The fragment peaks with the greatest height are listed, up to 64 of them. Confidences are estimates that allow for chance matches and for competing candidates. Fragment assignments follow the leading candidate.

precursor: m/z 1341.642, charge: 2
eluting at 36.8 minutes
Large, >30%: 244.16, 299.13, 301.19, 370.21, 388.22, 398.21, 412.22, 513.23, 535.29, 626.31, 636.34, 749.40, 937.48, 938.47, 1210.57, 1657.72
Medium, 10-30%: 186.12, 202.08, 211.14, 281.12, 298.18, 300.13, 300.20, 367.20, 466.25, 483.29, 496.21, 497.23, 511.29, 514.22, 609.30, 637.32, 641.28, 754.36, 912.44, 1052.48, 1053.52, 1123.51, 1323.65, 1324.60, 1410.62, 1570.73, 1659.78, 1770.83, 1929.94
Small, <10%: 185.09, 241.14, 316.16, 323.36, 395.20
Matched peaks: 185.09 -> int PS | 202.08 -> int SN | 211.14 -> b2 | 244.16 -> y2 | 298.18 -> b3 | 301.19 -> y3 | 370.21 -> y4-H2O | 388.22 -> y4 | 395.20 -> b4-NH3 | 398.21 -> int PSNV | 412.22 -> b4 | 511.29 -> b5 | 513.23 -> int PSNVD | 535.29 -> y5 | 609.30 -> b6-NH3 | 626.31 -> b6 | 636.34 -> y6 | 912.44 -> b9 | 937.48 -> y9 | 1210.57 -> y12 | 1323.65 -> y13 | 1570.73 -> y15 | 1770.83 -> y17
Putative peptide: LPSNVDQSALSC[Carbamidomethyl]SLSADGMLTFSGPK
Confidence in the match: secure, 99%
Alternative assignments: none
Modifications: carbamidomethylation on C12 | Calculated mass: 2681.2677 Da | Protein match: Alpha-crystallin A chain (Cryaa, P24622) | Stretches of unproven order: L1-P2, Q7-A9, L10-S11, C12-S13, S15-D17, G18-L20, P25-K26

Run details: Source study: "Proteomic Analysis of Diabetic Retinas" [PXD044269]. In terms of species, the sample is from Mus musculus. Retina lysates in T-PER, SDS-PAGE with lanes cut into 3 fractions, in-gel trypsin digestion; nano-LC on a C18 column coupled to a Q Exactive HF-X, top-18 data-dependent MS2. Sample details: strain: C57BL/6J; material: retina; extract: global proteome (no glycan enrichment). Protein digestion was performed with trypsin. Ions fragmented via HCD.